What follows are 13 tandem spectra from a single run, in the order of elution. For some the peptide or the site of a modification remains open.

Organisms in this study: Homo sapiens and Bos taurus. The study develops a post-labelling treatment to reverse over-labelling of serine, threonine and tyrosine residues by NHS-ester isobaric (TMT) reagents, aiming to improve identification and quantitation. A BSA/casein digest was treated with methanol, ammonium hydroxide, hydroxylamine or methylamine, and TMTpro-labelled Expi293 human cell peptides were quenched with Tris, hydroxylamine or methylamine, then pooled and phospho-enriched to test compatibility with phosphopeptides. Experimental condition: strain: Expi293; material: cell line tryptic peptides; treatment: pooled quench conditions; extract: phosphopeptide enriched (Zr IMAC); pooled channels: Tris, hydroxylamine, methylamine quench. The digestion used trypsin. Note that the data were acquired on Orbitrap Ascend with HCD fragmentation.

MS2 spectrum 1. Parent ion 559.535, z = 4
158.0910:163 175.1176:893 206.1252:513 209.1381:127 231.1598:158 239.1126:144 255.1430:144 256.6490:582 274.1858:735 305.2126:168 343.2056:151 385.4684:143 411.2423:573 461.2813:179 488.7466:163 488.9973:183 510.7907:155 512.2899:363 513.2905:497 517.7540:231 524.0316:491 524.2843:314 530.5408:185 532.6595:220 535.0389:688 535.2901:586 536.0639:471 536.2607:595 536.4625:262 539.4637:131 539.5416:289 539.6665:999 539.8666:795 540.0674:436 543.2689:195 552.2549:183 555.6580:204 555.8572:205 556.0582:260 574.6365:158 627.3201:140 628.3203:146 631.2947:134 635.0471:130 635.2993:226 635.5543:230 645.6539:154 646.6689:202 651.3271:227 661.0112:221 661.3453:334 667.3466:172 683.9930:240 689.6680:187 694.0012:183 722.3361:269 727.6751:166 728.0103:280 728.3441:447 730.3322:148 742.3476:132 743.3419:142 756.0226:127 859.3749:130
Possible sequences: {"[+304.2071]-RK[+304.2071]TSQS[+79.9663]EEEEAPR": "55%", "[+304.2071]-RK[+304.2071]TS[+79.9663]QSEEEEAPR": "30%", "[+304.2071]-RK[+304.2071]T[+79.9663]SQSEEEEAPR": "5%"}
Same sequence; the site is what is uncertain.
Protein match: [F-actin]-monooxygenase MICAL3 (MICAL3, Q7RTP6) | Species: Homo sapiens | Observed mass: 2234.111 Da
Assigned peaks, assuming the first: y(1)-NH3 = 158.0910, y(1) = 175.1176, b(1)++ = 231.1598, y(2)-NH3 = 255.1430, whole tag = 305.2126, y(3) = 343.2056, prec-H3PO4++++ = 535.0389, prec-H3PO4++++ isotope = 535.2901, y(6) = 730.3322, y(7) = 859.3749

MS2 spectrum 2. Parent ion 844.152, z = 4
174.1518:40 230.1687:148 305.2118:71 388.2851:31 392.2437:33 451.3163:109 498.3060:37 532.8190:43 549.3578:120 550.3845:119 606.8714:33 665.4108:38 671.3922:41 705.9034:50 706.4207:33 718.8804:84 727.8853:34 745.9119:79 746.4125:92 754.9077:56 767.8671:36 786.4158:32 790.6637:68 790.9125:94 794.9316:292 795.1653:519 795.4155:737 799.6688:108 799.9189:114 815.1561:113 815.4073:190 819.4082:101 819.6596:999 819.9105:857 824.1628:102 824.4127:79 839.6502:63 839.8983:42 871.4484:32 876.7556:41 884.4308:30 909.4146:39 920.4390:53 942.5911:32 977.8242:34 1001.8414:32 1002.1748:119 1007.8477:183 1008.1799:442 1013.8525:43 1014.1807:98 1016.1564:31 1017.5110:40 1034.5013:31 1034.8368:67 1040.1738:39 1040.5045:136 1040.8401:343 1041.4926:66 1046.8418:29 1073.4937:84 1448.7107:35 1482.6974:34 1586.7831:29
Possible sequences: {"[+304.2071]-SGK[+304.2071]NS[+79.9663]QEDSEDS[+79.9663]EDK[+304.2071]DVK[+304.2071]": "95%"}
Elemental formula: C109[13C]28H227N27[15N]8O57P2 | Protein match: Nuclear ubiquitous casein and cyclin-dependent kinase substrate 1 (NUCKS1, Q9H1E3) | Species: Homo sapiens | Observed mass: 3372.579 Da | Residues whose order the peaks leave open: G2-N4, S5-D8, S9-S12
Assigned peaks: whole tag = 305.2118, b(1) = 392.2437, y(1) = 451.3163, b(4)++ = 498.3060, b(5)-H3PO4++ = 532.8190, y(4)++ = 549.3578, y(2) = 550.3845, y(5)++ = 606.8714, y(3) = 665.4108, y(6)++ = 671.3922, y(7)-H3PO4++ = 705.9034, b(8)-H3PO4++ = 718.8804, b(8)++ = 767.8671, prec-H3PO4++++ = 819.6596, prec-H3PO4++++ isotope = 819.9105, prec-H2O++++ = 839.6502, prec-NH3++++ = 839.8983, y(10)-H3PO4++ = 871.4484, b(11)-H3PO4++ = 884.4308, y(10)++ = 920.4390

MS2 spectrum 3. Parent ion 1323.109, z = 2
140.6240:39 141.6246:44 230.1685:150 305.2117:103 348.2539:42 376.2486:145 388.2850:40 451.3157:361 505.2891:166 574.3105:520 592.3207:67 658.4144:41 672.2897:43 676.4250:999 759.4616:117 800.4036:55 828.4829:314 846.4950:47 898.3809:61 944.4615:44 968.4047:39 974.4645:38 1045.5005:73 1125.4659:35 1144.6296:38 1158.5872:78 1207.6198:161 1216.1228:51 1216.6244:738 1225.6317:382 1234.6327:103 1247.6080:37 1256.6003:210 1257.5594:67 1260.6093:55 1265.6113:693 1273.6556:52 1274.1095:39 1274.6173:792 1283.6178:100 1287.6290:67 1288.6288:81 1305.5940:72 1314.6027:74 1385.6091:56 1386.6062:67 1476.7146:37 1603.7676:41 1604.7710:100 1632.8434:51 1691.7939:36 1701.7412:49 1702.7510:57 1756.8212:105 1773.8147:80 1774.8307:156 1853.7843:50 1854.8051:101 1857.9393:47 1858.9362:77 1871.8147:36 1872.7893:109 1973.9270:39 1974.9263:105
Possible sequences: {"[+304.2071]-AES[+79.9663]PESSAIESTQST[+79.9663]PQK[+304.2071]": "95%"}
Elemental formula: C92[13C]14H177N23[15N]4O46P2 | Protein match: Sister chromatid cohesion protein PDS5 homolog B (PDS5B, Q9NTI5) | Species: Homo sapiens | Observed mass: 2644.203 Da | Residues whose order the peaks leave open: P4-E5, S6-E10, S11-Q13, S14-T15, P16-Q17
Assigned peaks: whole tag = 305.2117, a(1) = 348.2539, b(1) = 376.2486, y(1) = 451.3157, b(2) = 505.2891, b(3)-H3PO4 = 574.3105, y(3)-H2O = 658.4144, b(3) = 672.2897, y(3) = 676.4250, y(4)-H3PO4 = 759.4616, b(5)-H3PO4 = 800.4036, y(5)-H3PO4 = 846.4950, b(5) = 898.3809, y(5) = 944.4615, b(7)-H3PO4 = 974.4645, b(8)-H3PO4 = 1045.5005, b(8)-H2O = 1125.4659, b(9)-H3PO4 = 1158.5872, y(8) = 1260.6093, prec-H3PO4++ = 1274.1095, b(10)-H3PO4 = 1287.6290, b(10)-H3PO4 isotope = 1288.6288, prec-NH3++ = 1314.6027, b(10) = 1385.6091, b(10) isotope = 1386.6062, b(13)-H3PO4 = 1603.7676, b(13) = 1701.7412, b(13) isotope = 1702.7510, b(15)-H3PO4 = 1871.8147, y(15) = 1973.9270

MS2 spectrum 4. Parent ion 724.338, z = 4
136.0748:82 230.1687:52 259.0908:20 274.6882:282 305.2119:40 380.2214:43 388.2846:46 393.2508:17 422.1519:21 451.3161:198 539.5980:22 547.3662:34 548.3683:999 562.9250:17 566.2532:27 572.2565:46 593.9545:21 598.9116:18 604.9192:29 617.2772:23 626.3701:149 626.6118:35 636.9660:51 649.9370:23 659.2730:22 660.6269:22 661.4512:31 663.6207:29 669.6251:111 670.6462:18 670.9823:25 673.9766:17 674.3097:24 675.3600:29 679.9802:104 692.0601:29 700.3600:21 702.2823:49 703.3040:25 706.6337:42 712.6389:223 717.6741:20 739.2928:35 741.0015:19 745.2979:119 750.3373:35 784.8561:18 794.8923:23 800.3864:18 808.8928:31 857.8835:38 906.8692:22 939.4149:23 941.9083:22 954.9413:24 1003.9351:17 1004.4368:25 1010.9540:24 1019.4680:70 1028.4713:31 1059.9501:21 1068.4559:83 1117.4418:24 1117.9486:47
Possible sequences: {"[+304.2071]-GRTAS[+79.9663]ETRS[+79.9663]EGSEYEEIPK[+304.2071]": "40%", "[+304.2071]-GRTAS[+79.9663]ETRSEGS[+79.9663]EYEEIPK[+304.2071]": "20%", "[+304.2071]-GRTAS[+79.9663]ET[+79.9663]RSEGSEYEEIPK[+304.2071]": "10%", "[+304.2071]-GRT[+79.9663]ASETRS[+79.9663]EGSEYEEIPK[+304.2071]": "10%"}
Same sequence; the site is what is uncertain.
Observed mass: 2893.323 Da
Assigned peaks, assuming the first: imm. Y = 136.0748, internal-EE = 259.0908, y(2)++ = 274.6882, whole tag = 305.2119, b(5)-H3PO4++ = 380.2214, internal-EYE = 422.1519, y(1) = 451.3161, y(2) = 548.3683, b(13)+++ = 604.9192, y(13)+++ = 636.9660, b(14)+++ = 659.2730, y(3) = 661.4512, y(14)+++ = 679.9802, b(15)+++ = 702.2823, b(16)+++ = 745.2979, b(13)-H3PO4++ = 857.8835, b(13)++ = 906.8692, b(14)-H3PO4++ = 939.4149, y(13)++ = 954.9413, b(15)-H3PO4++ = 1003.9351, b(15)-H3PO4++ isotope = 1004.4368, y(14)-NH3++ = 1010.9540, y(14)++ = 1019.4680, b(16)-H3PO4++ = 1068.4559, b(16)++ = 1117.4418, b(16)++ isotope = 1117.9486

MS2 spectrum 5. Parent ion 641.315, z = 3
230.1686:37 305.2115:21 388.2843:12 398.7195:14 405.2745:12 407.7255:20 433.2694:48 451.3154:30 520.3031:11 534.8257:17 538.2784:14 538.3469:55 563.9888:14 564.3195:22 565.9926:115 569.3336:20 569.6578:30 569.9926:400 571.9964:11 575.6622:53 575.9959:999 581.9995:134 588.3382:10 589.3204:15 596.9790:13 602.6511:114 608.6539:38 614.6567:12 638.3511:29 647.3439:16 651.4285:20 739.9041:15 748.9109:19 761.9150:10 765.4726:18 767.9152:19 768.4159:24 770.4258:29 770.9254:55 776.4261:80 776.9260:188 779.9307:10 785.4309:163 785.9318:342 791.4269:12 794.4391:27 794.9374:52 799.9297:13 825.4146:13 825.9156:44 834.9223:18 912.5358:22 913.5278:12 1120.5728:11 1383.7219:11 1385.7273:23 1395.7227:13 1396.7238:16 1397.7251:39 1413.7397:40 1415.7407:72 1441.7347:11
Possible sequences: {"[+304.2071]-QSS[+79.9663]S[+79.9663]RFNLSK[+304.2071]": "85%"}
Elemental formula: C64[13C]14H132N18[15N]4O29P2 | Observed mass: 1920.923 Da | Residues whose order the peaks leave open: none
Assigned peaks: whole tag = 305.2115, a(1) = 405.2745, b(1) = 433.2694, y(1) = 451.3154, b(2) = 520.3031, y(6)++ = 534.8257, y(2) = 538.3469, y(7)-H3PO4++ = 569.3336, b(3)-H3PO4 = 589.3204, prec-H3PO4+++ = 608.6539, y(3) = 651.4285, y(4) = 765.4726, y(5) = 912.5358

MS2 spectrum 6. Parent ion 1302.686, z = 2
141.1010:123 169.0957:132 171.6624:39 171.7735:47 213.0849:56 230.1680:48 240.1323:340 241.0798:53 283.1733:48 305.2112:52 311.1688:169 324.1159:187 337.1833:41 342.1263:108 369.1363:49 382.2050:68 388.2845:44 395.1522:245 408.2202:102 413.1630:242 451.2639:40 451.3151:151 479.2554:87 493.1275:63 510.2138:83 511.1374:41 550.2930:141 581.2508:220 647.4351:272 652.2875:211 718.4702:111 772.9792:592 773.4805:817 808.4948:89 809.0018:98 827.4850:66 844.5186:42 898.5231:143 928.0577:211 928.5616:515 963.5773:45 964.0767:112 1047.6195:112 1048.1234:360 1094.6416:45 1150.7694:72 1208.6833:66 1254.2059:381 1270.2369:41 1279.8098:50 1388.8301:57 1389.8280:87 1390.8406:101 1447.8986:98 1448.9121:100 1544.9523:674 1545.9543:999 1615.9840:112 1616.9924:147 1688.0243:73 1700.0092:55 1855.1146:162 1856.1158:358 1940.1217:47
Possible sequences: {"[+42.0106]-S[+79.9663]ETAPAAPAAAPPAEK[+304.2071]APVK[+304.2071]": "85%", "[+42.0106]-SET[+79.9663]APAAPAAAPPAEK[+304.2071]APVK[+304.2071]": "15%"}
Same sequence; the site is what is uncertain.
Elemental formula: C101[13C]14H189N24[15N]4O37P | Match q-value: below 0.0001 | Protein match: Histone H1.2 (H1-2, P16403) | Species: Homo sapiens | Observed mass: 2603.357 Da | Residues whose order the peaks leave open: S1-A4, P5-A6, P8-A10, P13-A14, P18-V19
Assigned peaks, assuming the first: internal-APA = 240.1323, b(2)-H3PO4 = 241.0798, whole tag = 305.2112, internal-APAA = 311.1688, internal-PAAP = 337.1833, b(3)-H3PO4 = 342.1263, internal-PAAPA = 408.2202, b(4)-H3PO4 = 413.1630, y(1) = 451.3151, internal-PAAPAA = 479.2554, b(4)-H2O = 493.1275, b(5)-H3PO4 = 510.2138, b(4) = 511.1374, b(6)-H3PO4 = 581.2508, y(3) = 647.4351, b(7)-H3PO4 = 652.2875, y(4) = 718.4702, y(10)++ = 808.4948, y(10)++ isotope = 809.0018, internal-PPAEK[+304.2071] = 827.4850, internal-PPAEK[+304.2071]A = 898.5231, y(13)++ = 928.0577, y(14)++ = 963.5773, y(16)++ = 1047.6195, y(5) = 1150.7694, y(6) = 1279.8098, y(8) = 1447.8986, y(8) isotope = 1448.9121, y(9) = 1544.9523, y(9) isotope = 1545.9543, y(10) = 1615.9840, y(10) isotope = 1616.9924, y(13) = 1855.1146, y(13) isotope = 1856.1158

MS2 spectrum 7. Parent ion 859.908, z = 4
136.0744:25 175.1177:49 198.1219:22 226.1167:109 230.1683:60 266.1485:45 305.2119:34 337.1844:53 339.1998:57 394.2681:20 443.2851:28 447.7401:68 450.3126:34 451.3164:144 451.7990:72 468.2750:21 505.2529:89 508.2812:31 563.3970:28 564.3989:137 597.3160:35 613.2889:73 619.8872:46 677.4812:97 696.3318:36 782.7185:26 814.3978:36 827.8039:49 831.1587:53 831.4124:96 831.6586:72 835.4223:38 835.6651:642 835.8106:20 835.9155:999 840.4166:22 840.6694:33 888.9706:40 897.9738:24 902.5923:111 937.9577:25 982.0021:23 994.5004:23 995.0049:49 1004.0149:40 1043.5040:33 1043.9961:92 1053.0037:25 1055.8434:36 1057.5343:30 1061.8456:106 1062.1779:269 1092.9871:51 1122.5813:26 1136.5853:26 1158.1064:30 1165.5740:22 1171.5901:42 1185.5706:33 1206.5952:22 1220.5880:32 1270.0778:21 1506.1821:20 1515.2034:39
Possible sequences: {"[+304.2071]-YES[+79.9663]QLSTNEEK[+304.2071]VDTDDRTEGYLR": "55%", "[+304.2071]-YESQLS[+79.9663]TNEEK[+304.2071]VDTDDRTEGYLR": "25%", "[+304.2071]-YESQLST[+79.9663]NEEK[+304.2071]VDTDDRTEGYLR": "5%"}
Same sequence; the site is what is uncertain.
Protein match: Zinc transporter ZIP6 (SLC39A6, Q13433) | Species: Homo sapiens | Observed mass: 3435.603 Da
Assigned peaks, assuming the first: imm. Y = 136.0744, y(1) = 175.1177, whole tag = 305.2119, y(7)++ = 447.7401, b(1) = 468.2750, y(8)++ = 505.2529, y(4) = 508.2812, b(2) = 597.3160, y(10)++ = 613.2889, prec-H3PO4++++ = 835.4223, b(6)-H3PO4 = 994.5004, b(13)-H3PO4++ = 1057.5343, b(15)-H3PO4++ = 1165.5740

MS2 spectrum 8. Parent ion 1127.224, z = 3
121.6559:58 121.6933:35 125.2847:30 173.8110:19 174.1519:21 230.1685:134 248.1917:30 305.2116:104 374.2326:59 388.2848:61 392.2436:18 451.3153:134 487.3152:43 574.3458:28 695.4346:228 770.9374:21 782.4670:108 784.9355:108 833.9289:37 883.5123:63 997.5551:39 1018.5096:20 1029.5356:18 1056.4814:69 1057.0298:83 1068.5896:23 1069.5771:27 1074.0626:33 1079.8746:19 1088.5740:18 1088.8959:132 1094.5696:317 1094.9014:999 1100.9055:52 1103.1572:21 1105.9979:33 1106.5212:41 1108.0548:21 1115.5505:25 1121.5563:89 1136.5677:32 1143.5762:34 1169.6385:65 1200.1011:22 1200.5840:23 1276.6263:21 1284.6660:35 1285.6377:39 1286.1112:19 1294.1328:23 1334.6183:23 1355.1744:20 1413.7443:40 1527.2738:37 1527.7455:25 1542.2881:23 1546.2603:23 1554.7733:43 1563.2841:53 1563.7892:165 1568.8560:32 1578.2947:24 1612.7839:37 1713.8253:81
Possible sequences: {"[+304.2071]-S[+79.9663]ISGTSTSEK[+304.2071]PNSMDTANTSPFK[+304.2071]": "50%", "[+304.2071]-SIS[+79.9663]GTSTSEK[+304.2071]PNSMDTANTSPFK[+304.2071]": "25%", "[+304.2071]-SISGTS[+79.9663]TSEK[+304.2071]PNSMDTANTSPFK[+304.2071]": "10%", "[+304.2071]-SISGTSTS[+79.9663]EK[+304.2071]PNSMDTANTSPFK[+304.2071]": "5%"}
Same sequence; the site is what is uncertain.
Protein match: Ras GTPase-activating protein nGAP (RASAL2, Q9UJF2) | Species: Homo sapiens | Observed mass: 3378.650 Da
Assigned peaks, assuming the first: whole tag = 305.2116, y(1) = 451.3153, b(2)-H3PO4 = 487.3152, b(3)-H3PO4 = 574.3458, y(3) = 695.4346, y(4) = 782.4670, b(10)-H3PO4++ = 784.9355, b(10)++ = 833.9289, y(5) = 883.5123, y(6) = 997.5551, b(15)-H3PO4++ = 1057.0298, y(7) = 1068.5896, prec-H3PO4+++ = 1094.5696, prec-H3PO4+++ isotope = 1094.9014, prec-NH3+++ = 1121.5563, b(9)-H3PO4 = 1136.5677, y(8) = 1169.6385, b(18)-H3PO4++ = 1200.1011, y(9) = 1284.6660, b(20)-H3PO4++ = 1294.1328, b(20)-NH3++ = 1334.6183, b(10)-H3PO4 = 1568.8560, y(13) = 1713.8253

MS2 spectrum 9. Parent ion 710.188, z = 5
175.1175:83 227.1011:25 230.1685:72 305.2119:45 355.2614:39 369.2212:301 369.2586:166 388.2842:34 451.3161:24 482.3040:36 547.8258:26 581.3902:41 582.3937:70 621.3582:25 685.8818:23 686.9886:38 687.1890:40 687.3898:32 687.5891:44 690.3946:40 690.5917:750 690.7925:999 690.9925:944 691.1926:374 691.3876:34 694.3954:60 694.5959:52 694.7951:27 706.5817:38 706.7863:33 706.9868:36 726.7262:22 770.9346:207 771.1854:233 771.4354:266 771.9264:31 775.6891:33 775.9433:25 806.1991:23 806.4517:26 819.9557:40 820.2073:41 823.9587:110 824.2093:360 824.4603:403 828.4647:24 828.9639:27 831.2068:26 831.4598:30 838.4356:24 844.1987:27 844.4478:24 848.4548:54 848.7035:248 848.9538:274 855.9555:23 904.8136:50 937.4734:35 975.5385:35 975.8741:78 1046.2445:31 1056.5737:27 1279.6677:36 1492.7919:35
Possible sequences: {"[+304.2071]-K[+304.2071]PEMFETAIK[+304.2071]ESTSSK[+304.2071]S[+79.9663]PPR": "60%", "[+304.2071]-K[+304.2071]PEMFETAIK[+304.2071]ESTS[+79.9663]SK[+304.2071]SPPR": "10%", "[+304.2071]-K[+304.2071]PEMFETAIK[+304.2071]ESTSS[+79.9663]K[+304.2071]SPPR": "10%", "[+304.2071]-K[+304.2071]PEMFETAIK[+304.2071]ES[+79.9663]TSSK[+304.2071]SPPR": "10%"}
Same sequence; the site is what is uncertain.
Protein match: General transcription factor II-I (GTF2I, P78347) | Species: Homo sapiens | Observed mass: 3545.904 Da
Assigned peaks, assuming the first: y(1) = 175.1175, whole tag = 305.2119, y(3) = 369.2212, b(1)++ = 369.2586, b(3)++ = 482.3040, b(4)++ = 547.8258, b(5)++ = 621.3582, b(6)++ = 685.8818, prec-H3PO4^5 = 690.5917, prec-H3PO4^5 isotope = 690.7925, prec-H3PO4^5 2nd isotope = 690.9925, prec-H3PO4^5 3rd isotope = 691.1926, prec-H2O^5 = 706.5817, prec-NH3^5 = 706.7863, prec-NH3^5 isotope = 706.9868, b(8)++ = 771.9264, b(9)-NH3++ = 819.9557, b(9)++ = 828.4647, b(9)++ isotope = 828.9639, b(14)+++ = 831.4598, y(19)+++ = 937.4734

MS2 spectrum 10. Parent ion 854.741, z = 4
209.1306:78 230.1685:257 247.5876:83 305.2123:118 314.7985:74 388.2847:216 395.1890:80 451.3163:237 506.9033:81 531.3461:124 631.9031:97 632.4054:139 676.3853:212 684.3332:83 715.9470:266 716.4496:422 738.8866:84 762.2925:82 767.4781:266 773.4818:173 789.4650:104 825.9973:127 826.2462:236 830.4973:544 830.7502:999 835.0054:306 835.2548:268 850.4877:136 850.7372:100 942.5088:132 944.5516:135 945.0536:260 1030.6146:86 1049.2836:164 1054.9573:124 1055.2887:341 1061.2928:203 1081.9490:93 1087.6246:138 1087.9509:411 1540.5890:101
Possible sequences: {"[+304.2071]-SLGNILQAK[+304.2071]PTSS[+79.9663]PAK[+304.2071]GPPQK[+304.2071]": "70%", "[+304.2071]-SLGNILQAK[+304.2071]PTS[+79.9663]SPAK[+304.2071]GPPQK[+304.2071]": "15%"}
Same sequence; the site is what is uncertain.
Protein match: Treacle protein (TCOF1, Q13428) | Species: Homo sapiens | Observed mass: 3414.935 Da
Assigned peaks, assuming the first: whole tag = 305.2123, y(1) = 451.3163, y(6)++ = 631.9031, y(6)++ isotope = 632.4054, b(4) = 676.3853, y(8)++ = 715.9470, y(8)++ isotope = 716.4496, b(9)++ = 767.4781, y(4) = 773.4818, b(5) = 789.4650, y(5) = 830.4973, prec-NH3++++ = 850.4877, prec-NH3++++ isotope = 850.7372, b(13)-H3PO4++ = 944.5516, b(13)-H3PO4++ isotope = 945.0536, b(7) = 1030.6146

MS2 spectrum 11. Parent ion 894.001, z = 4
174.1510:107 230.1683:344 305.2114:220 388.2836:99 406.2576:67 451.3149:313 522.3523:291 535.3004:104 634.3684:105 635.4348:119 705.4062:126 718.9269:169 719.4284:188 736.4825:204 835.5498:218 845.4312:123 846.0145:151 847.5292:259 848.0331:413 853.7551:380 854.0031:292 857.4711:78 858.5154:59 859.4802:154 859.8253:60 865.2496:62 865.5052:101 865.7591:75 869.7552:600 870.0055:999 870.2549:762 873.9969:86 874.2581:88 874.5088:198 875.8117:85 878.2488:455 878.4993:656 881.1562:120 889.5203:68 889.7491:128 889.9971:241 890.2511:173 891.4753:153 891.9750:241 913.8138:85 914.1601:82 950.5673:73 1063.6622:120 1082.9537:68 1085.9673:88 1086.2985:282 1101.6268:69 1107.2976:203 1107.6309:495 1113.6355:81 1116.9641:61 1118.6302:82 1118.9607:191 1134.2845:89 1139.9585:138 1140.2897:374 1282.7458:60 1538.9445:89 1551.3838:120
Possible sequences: {"[+304.2071]-TEVALAK[+304.2071]DM[+15.9949]ES[+79.9663]PTK[+304.2071]LDVTLAK[+304.2071]": "99%"}
Elemental formula: C130[13C]28H271N28[15N]8O50PS | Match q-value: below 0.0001 | Protein match: Microtubule-associated protein 4 (MAP4, P27816) | Species: Homo sapiens | Observed mass: 3571.975 Da | Residues whose order the peaks leave open: L5-A6, K7-D8, M9-S11, P12-K14
Assigned peaks: whole tag = 305.2114, b(1) = 406.2576, y(1) = 451.3149, y(2) = 522.3523, b(2) = 535.3004, b(3) = 634.3684, y(3) = 635.4348, b(4) = 705.4062, b(8)++ = 718.9269, b(8)++ isotope = 719.4284, y(4) = 736.4825, y(5) = 835.5498, y(10)++ = 847.5292, y(10)++ isotope = 848.0331, b(6) = 889.5203, prec-NH3++++ = 889.7491, prec-NH3++++ isotope = 889.9971, prec-NH3++++ 2nd isotope = 890.2511, b(11)-H3PO4++ = 891.4753, b(11)-H3PO4++ isotope = 891.9750, y(6) = 950.5673, y(7) = 1063.6622

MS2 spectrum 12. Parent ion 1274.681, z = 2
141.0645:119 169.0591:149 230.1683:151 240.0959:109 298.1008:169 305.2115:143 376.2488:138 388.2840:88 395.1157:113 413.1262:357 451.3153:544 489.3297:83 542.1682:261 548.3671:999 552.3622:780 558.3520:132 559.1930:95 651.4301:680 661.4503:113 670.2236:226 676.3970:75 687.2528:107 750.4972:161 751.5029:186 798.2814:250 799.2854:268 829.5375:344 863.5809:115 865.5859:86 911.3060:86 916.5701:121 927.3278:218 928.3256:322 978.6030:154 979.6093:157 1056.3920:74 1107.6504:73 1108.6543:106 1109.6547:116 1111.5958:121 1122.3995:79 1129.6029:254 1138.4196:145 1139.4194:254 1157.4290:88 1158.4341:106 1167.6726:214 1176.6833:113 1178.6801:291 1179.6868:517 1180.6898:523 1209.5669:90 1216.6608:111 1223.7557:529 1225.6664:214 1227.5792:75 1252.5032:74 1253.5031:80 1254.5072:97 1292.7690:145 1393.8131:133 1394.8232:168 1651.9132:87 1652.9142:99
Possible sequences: {"[+304.2071]-ALS[+79.9663]SGGSITS[+79.9663]PPLSPALPK[+304.2071]": "75%", "[+304.2071]-ALSS[+79.9663]GGSITS[+79.9663]PPLSPALPK[+304.2071]": "10%"}
Same sequence; the site is what is uncertain.
Observed mass: 2547.347 Da
Assigned peaks, assuming the first: whole tag = 305.2115, b(1) = 376.2488, y(1) = 451.3153, b(2) = 489.3297, y(2) = 548.3671, b(3)-H3PO4 = 558.3520, y(3) = 661.4503, y(5) = 829.5375, y(6) = 916.5701, y(9) = 1223.7557, prec-H3PO4++ = 1225.6664, b(10)-H3PO4 = 1227.5792, y(10)-H3PO4 = 1292.7690, y(11)-H3PO4 = 1393.8131, y(11)-H3PO4 isotope = 1394.8232

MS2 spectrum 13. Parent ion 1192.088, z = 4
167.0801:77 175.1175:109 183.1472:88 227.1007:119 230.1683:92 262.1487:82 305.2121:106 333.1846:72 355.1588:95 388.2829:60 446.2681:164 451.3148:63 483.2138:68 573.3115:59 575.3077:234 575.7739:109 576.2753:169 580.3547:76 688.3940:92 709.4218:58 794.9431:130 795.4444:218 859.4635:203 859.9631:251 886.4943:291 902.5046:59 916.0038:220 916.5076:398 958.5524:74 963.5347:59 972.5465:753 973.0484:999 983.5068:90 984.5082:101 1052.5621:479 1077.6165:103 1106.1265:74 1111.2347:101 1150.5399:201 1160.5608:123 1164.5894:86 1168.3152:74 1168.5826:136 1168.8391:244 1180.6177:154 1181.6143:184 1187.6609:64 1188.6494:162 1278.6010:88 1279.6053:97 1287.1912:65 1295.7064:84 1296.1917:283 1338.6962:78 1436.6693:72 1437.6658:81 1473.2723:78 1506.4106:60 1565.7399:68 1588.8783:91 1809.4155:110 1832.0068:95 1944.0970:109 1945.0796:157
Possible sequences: {"[+304.2071]-GVHK[+304.2071]EGSLGDELLPLGYSEPEQQEGASAGAPS[+79.9663]PTLELASR": "90%"}
Elemental formula: C191[13C]14H329N50[15N]4O73P | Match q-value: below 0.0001 | Protein match: BTB/POZ domain-containing protein KCTD12 (KCTD12, Q96CX2) | Species: Homo sapiens | Observed mass: 4764.323 Da | Residues whose order the peaks leave open: G1-E5, G6-D10, P14-L15, S18-A26, S27-A28, G29-A30, P31-S32, P33-T34
Assigned peaks: y(1) = 175.1175, internal-EP = 227.1007, y(2) = 262.1487, whole tag = 305.2121, y(3) = 333.1846, internal-PEQ = 355.1588, y(4) = 446.2681, internal-PEQQ = 483.2138, b(11)+++ = 573.3115, y(5) = 575.3077, y(10)++ = 575.7739, b(5)++ = 580.3547, y(6) = 688.3940, b(10)++ = 794.9431, b(10)++ isotope = 795.4444, b(11)++ = 859.4635, b(11)++ isotope = 859.9631, y(8) = 886.4943, b(12)++ = 916.0038, b(12)++ isotope = 916.5076, b(13)-H2O++ = 963.5347, b(13)++ = 972.5465, b(13)++ isotope = 973.0484, y(10)-H3PO4 = 1052.5621, b(15)++ = 1077.6165, b(16)++ = 1106.1265, y(10) = 1150.5399, y(12)-H3PO4 = 1180.6177, y(12)-H3PO4 isotope = 1181.6143, b(17)++ = 1187.6609, y(12) = 1278.6010, y(12) isotope = 1279.6053, b(19)-NH3++ = 1287.1912, y(14)-H3PO4 = 1338.6962, y(14) = 1436.6693, y(14) isotope = 1437.6658, b(10) = 1588.8783, b(13) = 1944.0970